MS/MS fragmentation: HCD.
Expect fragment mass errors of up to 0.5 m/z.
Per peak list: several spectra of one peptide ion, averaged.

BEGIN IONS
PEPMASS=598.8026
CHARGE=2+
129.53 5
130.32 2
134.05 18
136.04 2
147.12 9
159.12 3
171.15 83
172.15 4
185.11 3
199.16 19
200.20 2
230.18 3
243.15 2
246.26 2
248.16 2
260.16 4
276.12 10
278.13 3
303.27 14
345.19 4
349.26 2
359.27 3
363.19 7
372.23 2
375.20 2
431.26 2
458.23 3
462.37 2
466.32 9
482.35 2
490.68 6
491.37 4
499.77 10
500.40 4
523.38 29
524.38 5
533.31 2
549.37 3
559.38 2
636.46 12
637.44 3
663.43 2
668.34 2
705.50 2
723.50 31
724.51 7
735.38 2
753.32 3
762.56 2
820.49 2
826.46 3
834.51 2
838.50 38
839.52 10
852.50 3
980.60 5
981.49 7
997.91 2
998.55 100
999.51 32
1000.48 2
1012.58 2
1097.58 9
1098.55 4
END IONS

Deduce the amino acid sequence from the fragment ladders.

The 2+ precursor ion, m/z 598.8026, has neutral mass 1195.591 Da.

y ions: C-terminus first, starting mass water plus a proton (19.018):
y1 147.12: +128.10 = K/Q
y2 246.26: +99.14 = V
y3 303.27: +57.01 = G
y4 466.32: +163.05 = Y
y5 523.38: +57.06 = G
y6 636.46: +113.08 = L/I
y7 723.50: +87.04 = S
y8 838.50: +115.00 = D
y 998.55: +160.05 = a gap that may be C + G (this step gives no order)
y 1097.58: +99.03 = V
What remains between the final y ion and the whole peptide (MH+)? 99.02 = V

b ladder, read from the N-terminal end, beginning with a proton (1.007):
b2 199.16: +198.15 = a gap that may be P + T, or V + V (this step gives no order)
b 359.27: +160.11 = a gap that may be C + G (this step gives no order)

Partial sequence: VV[160.11]DSLGYGV(K/Q). Read L as L or I.

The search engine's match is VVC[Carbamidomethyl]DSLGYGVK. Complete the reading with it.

The gap of 160.11 is C[Carbamidomethyl], calculated 160.031.
Total: 1195.591 Da calculated, 1195.591 Da from the precursor.

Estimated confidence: 99%
Labelled peaks: [(136.04, "imm. Y"), (147.12, "y1"), (171.15, "a2"), (199.16, "b2"), (246.26, "y2"), (303.27, "y3"), (359.27, "b3"), (466.32, "y4"), (499.77, "y9 2+"), (523.38, "y5"), (524.38, "y5 isotope"), (549.37, "y10 2+"), (636.46, "y6"), (637.44, "y6 isotope"), (705.50, "y7-H2O"), (723.50, "y7"), (724.51, "y7 isotope"), (820.49, "y8-H2O"), (838.50, "y8"), (839.52, "y8 isotope"), (980.60, "y9-H2O"), (981.49, "y9-NH3"), (998.55, "y9"), (999.51, "y9 isotope"), (1097.58, "y10"), (1098.55, "y10 isotope")]